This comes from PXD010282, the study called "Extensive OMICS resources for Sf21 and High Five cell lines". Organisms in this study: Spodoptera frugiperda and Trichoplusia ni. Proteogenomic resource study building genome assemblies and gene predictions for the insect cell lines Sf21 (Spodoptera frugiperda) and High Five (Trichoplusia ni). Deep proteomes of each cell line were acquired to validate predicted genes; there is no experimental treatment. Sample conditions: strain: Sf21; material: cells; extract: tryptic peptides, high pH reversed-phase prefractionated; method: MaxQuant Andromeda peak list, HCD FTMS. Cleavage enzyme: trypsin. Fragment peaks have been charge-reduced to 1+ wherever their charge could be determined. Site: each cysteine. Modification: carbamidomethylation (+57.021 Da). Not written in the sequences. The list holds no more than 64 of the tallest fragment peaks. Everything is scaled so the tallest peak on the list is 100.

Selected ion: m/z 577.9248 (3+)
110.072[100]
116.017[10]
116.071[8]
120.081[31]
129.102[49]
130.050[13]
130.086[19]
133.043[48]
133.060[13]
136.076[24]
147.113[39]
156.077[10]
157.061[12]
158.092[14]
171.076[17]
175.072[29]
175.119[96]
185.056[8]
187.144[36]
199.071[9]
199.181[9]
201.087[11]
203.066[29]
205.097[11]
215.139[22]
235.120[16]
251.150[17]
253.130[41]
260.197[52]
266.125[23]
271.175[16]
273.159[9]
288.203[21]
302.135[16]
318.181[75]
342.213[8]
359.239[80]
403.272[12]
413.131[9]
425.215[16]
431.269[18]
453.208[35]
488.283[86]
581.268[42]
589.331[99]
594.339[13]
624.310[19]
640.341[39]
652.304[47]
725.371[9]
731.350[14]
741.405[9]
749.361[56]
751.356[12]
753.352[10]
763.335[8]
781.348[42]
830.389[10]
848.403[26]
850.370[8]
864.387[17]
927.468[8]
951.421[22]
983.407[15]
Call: DSLHQAESDCTEALR (high, 99%)
Calculated mass: 1730.7530 Da | Precursor error: -0.2 ppm | Share of listed intensity explained: 60% | Bond coverage: 12 of 14 | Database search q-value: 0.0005 | Observed mass: 1730.753 Da | Residues whose order the peaks leave open: D1-S2, L3-H4
Peak labels: 110.072: imm(H), 133.043: imm(C(cam)), 158.092: y1-NH3, 175.072: a2, 175.119: y1, 185.056: b2-H2O, 201.087: internal-AE, 203.066: b2, 251.150: internal-LH, 266.125: internal-HQ, 271.175: y2-NH3, 288.203: y2, 302.135: internal-TEA, 342.213: y3-NH3, 359.239: y3, 425.215: a4, 453.208: b4, 488.283: y4, 581.268: b5, 589.331: y5, 624.310: a6, 652.304: b6, 731.350: y6-H2O, 749.361: y6, 753.352: a7, 763.335: b7-H2O, 781.348: b7, 850.370: b8-H2O, 864.387: y7, 951.421: y8, 983.407: b9